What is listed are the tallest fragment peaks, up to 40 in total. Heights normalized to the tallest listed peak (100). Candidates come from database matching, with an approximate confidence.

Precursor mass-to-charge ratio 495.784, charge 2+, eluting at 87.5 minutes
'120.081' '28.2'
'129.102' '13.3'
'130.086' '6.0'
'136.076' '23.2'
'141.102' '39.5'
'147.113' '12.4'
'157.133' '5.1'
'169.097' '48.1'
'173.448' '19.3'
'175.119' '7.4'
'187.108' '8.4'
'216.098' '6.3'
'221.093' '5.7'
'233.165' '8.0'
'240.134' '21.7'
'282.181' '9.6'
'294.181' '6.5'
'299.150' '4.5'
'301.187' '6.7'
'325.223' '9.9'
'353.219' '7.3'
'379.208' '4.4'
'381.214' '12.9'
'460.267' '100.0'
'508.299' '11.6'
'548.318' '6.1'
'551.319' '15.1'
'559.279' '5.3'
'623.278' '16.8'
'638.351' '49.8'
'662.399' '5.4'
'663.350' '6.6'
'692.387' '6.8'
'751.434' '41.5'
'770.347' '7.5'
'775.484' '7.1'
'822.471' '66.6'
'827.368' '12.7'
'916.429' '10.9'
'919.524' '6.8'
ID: APALSGISFK
Conf.: secure
PTMs: none | Formula: C46H75N11O13 | Explained intensity: 72% | Bonds covered: 8 of 9 | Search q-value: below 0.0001 | Measured neutral mass: 989.553 Da
Matched peaks:
* 460.267 = y9^2
* 822.471 = y8
* 638.351 = y6
* 169.097 = b2
* 751.434 = y7
* 141.102 = a2
* 120.081 = F immonium
* 240.134 = b3
* 551.319 = y5
* 129.102 = y1-H2O
* 381.214 = y3
* 147.113 = y1
* 325.223 = a4
* 282.181 = PAL internal
* 353.219 = b4
* 919.524 = y9
* 294.181 = y2
* 130.086 = y1-NH3
Likely co-fragmented peptide: YGFDEFGR/2 at m/z 495.72, with y1 175.119, b2 221.093, y3 379.208, y5 623.278, y6 770.347, y7 827.368

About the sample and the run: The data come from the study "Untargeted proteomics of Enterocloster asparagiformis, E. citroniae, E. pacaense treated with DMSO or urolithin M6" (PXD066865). Conditions of this sample: material: cell lysate; treatment: vehicle (DMSO); time: 4 h. enzyme=trypsin. Instrument = Orbitrap Fusion.